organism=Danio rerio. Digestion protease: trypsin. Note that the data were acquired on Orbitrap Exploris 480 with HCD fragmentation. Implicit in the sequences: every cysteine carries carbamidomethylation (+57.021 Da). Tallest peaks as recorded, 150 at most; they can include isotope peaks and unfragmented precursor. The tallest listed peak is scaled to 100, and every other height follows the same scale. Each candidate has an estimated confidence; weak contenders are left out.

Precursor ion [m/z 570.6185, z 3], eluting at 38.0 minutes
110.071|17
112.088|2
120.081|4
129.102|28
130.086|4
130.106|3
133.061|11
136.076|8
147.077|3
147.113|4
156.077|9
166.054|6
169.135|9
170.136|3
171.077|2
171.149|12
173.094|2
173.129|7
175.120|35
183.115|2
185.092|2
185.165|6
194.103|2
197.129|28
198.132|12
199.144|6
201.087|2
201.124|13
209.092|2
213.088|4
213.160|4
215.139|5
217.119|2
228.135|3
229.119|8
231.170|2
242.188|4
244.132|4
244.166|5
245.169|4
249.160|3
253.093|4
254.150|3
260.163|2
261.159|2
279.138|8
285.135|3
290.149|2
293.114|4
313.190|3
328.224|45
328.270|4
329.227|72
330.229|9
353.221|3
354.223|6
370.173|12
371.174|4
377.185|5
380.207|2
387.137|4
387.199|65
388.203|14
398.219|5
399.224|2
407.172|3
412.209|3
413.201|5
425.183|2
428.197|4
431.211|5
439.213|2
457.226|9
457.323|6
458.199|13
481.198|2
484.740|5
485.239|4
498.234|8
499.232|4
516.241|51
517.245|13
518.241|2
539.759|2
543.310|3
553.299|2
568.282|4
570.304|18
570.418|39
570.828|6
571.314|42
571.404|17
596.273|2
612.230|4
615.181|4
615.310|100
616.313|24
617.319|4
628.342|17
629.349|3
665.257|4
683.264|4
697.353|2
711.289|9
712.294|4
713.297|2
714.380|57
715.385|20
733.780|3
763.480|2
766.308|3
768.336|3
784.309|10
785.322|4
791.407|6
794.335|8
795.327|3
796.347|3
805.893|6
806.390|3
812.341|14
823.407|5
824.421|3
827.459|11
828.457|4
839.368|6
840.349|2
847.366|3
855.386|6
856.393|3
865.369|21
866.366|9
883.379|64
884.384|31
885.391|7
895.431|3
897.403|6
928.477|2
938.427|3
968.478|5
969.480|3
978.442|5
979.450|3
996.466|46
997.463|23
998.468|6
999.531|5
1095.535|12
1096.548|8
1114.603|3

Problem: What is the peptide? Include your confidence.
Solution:
- VTEEHDTAIVVEPDR, near certain, 99%

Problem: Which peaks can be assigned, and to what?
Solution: 615.310: y(5), 387.199: y(3), 883.379: b(8), 714.380: y(6), 516.241: y(4), 996.466: b(9), 175.120: y(1), 884.384: b(8)+i, 616.313: y(5)+i, 997.463: b(9)+i, 865.369: b(8)-H2O, 715.385: y(6)+i, 110.071: imm(H), 388.203: y(3)+i, 812.341: b(7), 201.124: b(2), 517.245: y(4)+i, 171.149: VV-CO internal, 1095.535: b(10), 370.173: y(3)-NH3, 827.459: y(7), 711.289: b(6), 866.366: b(8)-H2O+i, 498.234: y(4)-H2O, 794.335: b(7)-H2O, 229.119: VE internal, 173.129: a(2), 885.391: b(8)+2i, 199.144: VV internal, 805.893: y(14)^2, 855.386: a(8), 185.165: IV-CO internal, 998.468: b(9)+2i, 617.319: y(5)+2i, 828.457: y(7)+i, 213.160: IV internal, 253.093: HD internal, 712.294: b(6)+i, 213.088: PD internal, 371.174: y(3)-NH3+i, 806.390: y(14)^2+i, 856.393: a(8)+i, 185.092: PD-CO internal, 112.088: imm(R-NH3), 183.115: b(2)-H2O, 194.103: y(3)^2, 596.273: b(5), 697.353: y(6)-NH3, 173.094: TA internal, 290.149: y(2), 713.297: b(6)+2i

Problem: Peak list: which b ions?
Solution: b2, b5, b6, b7, b8, b9 and b10.

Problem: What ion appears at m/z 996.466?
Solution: The peak at m/z 996.466 is assigned to b(9), which represents the first 9 residues (VTEEHDTAI), charge 1+.

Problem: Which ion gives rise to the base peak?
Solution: Ion y(5) is the peak at m/z 615.310: the last 5 residues (VEPDR), charge 1+.

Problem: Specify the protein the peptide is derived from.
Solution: Fructose-1,6-bisphosphatase 1a isoform X1 (fbp1a, A0AC58JHQ4), residues 96 to 110.